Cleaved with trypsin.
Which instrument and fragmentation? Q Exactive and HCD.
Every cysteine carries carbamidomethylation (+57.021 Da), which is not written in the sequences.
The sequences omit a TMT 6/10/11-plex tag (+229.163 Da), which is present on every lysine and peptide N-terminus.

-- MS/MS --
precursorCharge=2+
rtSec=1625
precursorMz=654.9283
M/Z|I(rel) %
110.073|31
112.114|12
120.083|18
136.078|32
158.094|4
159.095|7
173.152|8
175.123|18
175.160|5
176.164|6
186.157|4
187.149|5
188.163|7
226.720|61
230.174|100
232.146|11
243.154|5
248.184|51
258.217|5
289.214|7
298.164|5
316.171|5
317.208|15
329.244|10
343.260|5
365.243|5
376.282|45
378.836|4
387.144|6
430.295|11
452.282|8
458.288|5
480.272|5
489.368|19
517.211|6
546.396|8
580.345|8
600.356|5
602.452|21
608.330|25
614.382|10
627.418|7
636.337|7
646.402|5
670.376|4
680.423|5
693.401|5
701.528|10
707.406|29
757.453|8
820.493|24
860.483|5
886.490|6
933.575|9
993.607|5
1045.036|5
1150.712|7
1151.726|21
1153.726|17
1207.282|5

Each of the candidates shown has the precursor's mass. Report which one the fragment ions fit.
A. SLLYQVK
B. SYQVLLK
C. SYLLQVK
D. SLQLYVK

B fits best. Tally of matched b and y ions: 4 for A, 10 for B, 4 for C and 4 for D.

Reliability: very strong
Peaks accounted for: {"136.078": "imm(Y)", "230.174": "intact tag", "289.214": "a1", "317.208": "b1", "376.282": "y1", "452.282": "a2", "480.272": "b2", "489.368": "y2", "580.345": "a3", "602.452": "y3", "608.330": "b3", "701.528": "y4", "707.406": "b4", "820.493": "b5", "933.575": "b6"}